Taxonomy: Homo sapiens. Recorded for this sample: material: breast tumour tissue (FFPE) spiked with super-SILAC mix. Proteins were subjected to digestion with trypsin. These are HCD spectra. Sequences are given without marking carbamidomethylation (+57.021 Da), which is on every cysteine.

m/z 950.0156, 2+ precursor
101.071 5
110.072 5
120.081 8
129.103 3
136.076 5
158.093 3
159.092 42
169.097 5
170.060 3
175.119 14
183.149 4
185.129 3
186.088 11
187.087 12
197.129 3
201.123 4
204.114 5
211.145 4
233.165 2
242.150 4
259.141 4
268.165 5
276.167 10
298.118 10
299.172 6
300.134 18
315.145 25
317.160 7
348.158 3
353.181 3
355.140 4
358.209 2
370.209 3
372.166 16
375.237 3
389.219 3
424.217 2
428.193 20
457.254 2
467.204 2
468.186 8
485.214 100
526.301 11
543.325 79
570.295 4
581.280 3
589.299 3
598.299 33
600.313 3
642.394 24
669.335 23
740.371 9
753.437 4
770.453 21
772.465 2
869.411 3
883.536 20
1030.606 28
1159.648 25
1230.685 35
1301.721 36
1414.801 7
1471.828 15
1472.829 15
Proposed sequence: (+42.01)-AWQGLAAEFLQVPAVTR - firm
PTMs: acetylation on the N-terminus
Calculated mass: 1898.0050 Da
Error: +6.1 ppm
Bonds covered: 14 of 16
Protein: Derlin-3 (DERL3, Q96Q80)
Location: 2-18
Order taken from the database: A1-W2, P13-A14
Assignments: y1 at 175.119, y2 at 276.167, y3 at 375.237, y5 at 543.325, y6 at 642.394, y7 at 770.453, y8 at 883.536, y9 at 1030.606, y10 at 1159.648, y11 at 1230.685, y12 at 1301.721, y13 at 1414.801, y14 at 1471.828, b2 at 300.134, b3 at 428.193, b4 at 485.214, b5 at 598.299, b6 at 669.335, b7 at 740.371, b8 at 869.411, y1-NH3 at 158.093, y2-NH3 at 259.141, y3-NH3 at 358.209, y5-NH3 at 526.301, b4-H2O at 467.204, b4-NH3 at 468.186, internal-PA at 169.097, internal-LA at 185.129, internal-QG at 186.088, internal-VP at 197.129, internal-VT at 201.123, internal-LQ at 242.150, internal-VPA at 268.165, internal-QGL at 299.172, internal-WQ at 315.145, internal-AEF at 348.158, internal-QGLA at 370.209, internal-WQG at 372.166, internal-FLQ at 389.219, Imm-Q at 101.071, Imm-F at 120.081, Imm-W at 159.092, y14 13C at 1472.829